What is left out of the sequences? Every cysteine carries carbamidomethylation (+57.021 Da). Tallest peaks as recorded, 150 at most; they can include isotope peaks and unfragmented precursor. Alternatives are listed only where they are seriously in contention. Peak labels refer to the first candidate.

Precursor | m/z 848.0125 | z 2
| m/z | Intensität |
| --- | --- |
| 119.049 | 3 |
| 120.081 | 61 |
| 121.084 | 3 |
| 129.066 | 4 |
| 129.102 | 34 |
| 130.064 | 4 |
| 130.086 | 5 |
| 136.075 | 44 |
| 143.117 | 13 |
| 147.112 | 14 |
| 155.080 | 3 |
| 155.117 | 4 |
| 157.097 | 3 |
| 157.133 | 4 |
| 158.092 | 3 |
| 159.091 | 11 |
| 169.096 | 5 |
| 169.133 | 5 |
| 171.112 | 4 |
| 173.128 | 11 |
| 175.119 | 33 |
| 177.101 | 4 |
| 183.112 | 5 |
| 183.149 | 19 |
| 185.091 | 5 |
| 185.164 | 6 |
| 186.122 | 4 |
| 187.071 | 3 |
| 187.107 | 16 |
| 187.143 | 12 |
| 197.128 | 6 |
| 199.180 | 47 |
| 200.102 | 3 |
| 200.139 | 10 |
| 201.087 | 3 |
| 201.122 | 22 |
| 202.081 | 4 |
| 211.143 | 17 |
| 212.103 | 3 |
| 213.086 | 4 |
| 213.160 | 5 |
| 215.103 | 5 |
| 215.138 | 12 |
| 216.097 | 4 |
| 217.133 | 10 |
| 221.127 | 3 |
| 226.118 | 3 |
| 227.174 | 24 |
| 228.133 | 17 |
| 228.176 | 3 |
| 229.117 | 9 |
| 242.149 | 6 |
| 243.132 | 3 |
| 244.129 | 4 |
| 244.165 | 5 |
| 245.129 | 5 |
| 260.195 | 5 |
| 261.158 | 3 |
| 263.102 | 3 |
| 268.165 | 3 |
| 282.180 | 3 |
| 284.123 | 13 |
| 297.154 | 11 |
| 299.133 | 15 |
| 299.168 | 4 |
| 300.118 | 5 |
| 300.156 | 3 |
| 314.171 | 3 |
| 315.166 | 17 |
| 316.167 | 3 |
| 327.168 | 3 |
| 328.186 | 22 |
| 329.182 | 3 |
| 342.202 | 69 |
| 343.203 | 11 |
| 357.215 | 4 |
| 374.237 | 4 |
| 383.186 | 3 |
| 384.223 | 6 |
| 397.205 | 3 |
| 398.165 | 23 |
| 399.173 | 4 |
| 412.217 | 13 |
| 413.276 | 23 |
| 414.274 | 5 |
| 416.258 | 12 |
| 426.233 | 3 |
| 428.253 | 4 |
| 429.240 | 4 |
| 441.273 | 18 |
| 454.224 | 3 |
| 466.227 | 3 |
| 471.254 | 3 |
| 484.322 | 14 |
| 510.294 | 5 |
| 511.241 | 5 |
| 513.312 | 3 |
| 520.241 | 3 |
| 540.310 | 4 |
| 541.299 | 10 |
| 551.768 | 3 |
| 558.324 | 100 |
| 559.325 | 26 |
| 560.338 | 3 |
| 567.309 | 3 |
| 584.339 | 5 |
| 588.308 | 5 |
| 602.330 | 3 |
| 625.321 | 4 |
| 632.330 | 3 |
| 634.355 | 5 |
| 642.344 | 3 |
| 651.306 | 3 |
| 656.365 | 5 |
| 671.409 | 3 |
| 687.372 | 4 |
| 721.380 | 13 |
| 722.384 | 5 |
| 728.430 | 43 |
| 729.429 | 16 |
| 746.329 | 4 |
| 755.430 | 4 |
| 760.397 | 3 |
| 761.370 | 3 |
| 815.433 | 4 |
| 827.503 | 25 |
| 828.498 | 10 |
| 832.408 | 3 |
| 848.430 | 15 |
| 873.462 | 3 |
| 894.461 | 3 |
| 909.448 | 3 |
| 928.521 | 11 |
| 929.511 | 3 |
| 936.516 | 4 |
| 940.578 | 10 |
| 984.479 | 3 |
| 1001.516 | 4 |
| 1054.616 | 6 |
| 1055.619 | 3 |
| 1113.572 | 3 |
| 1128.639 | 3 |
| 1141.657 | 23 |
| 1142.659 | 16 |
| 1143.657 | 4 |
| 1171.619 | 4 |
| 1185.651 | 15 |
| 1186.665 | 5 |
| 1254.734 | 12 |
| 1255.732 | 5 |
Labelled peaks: y1+ +K = 147.112 | y2+ +L = 260.195 | y3+ +N = 374.237 | y5+ +PS = 558.324 | y6+ +L = 671.409 | y7+ +G = 728.430 | y8+ +V = 827.503 | y9+ +L = 940.578 | y10+ +N = 1054.616 | y11+ +S = 1141.657 | y12+ +I = 1254.734 | b2+ +LI = 227.174 | b3+ +D = 342.202 | b4+ +V = 441.273 | b7+ +ISN = 755.430 | y1-H2O+ = 129.102 | y1-NH3+ = 130.086 | y3-NH3+ = 357.215 | y5-H2O+ = 540.310 | y5-NH3+ = 541.299 | a2+ = 199.180 | a4+ = 413.276 | int(GLP) = 268.165 | int(ISN-H2O) = 297.154 | int(PSN) = 299.133 | int(ISN) = 315.166 | int(IDV) = 328.186 | int(NLVG) = 384.223 | int(LPSN) = 412.217 | b2+ 13C = 228.176 | int(ISN) 13C = 316.167 | b3+ 13C = 343.203 | y5+ 13C = 559.325 | y7+ 13C = 729.429 | y10+ 13C = 1055.619 | y11+ 13C = 1142.659 | y11+ 13C2 = 1143.657 | y12+ 13C = 1255.732
Potential peptides:
- LIDVISNLVGLPSNLK	90%
Modified residues: none | Formula: C77H135N19O23 | Calculated mass: 1693.9978 Da | Precursor mass error: +7.4 ppm | Matched intensity: 46% | Source protein: NadR/Ttd14 AAA domain-containing protein (PTTT1_LOCUS15713, A0A8J9X285) | Residues: 211-226 | Protein's organism: Phaeodactylum tricornutum | Observed mass: 1694.010 Da

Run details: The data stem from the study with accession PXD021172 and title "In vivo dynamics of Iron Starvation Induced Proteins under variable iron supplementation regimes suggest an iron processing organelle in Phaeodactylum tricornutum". Organism: Phaeodactylum tricornutum. Sample conditions: material: cells. Protease: trypsin. Recorded on Q Exactive Plus.